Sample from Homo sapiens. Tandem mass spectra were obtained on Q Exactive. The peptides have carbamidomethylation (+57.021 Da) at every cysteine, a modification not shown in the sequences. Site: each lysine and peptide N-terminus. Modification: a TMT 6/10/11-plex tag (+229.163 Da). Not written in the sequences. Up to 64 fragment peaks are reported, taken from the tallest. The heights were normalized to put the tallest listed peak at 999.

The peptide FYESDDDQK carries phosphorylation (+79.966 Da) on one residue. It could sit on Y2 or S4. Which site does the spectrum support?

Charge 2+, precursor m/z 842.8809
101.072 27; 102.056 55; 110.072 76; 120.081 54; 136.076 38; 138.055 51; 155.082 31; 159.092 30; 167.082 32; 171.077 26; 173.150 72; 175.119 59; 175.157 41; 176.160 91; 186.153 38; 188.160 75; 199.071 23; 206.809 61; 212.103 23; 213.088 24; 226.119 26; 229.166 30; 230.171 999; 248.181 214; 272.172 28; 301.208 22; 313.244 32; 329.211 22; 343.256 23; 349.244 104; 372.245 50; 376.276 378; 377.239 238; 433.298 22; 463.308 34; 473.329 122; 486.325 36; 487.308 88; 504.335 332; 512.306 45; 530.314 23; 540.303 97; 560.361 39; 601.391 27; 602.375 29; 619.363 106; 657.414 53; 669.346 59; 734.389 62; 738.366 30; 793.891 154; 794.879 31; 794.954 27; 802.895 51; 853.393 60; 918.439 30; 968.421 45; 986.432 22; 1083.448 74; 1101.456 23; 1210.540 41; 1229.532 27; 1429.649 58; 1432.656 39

The position is S4, as in FYES(ph)DDDQK. Checked against b2 at 540.303 and b3 at 669.346: S4 fits, no fit for Y2.

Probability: 99%
Fragment assignments:
101.072  immonium Q
102.056  immonium E
120.081  immonium F
136.076  immonium Y
230.171  tag ion
349.244  a1
376.276  y1
377.239  b1
486.325  y2-H2O
487.308  y2-NH3
504.335  y2
512.306  a2
540.303  b2
619.363  y3
669.346  b3
734.389  y4
738.366  b4-H3PO4
793.891  p-H3PO4++
853.393  b5-H3PO4
918.439  y6-H3PO4
968.421  b6-H3PO4
1083.448  b7-H3PO4
1210.540  y8-H3PO4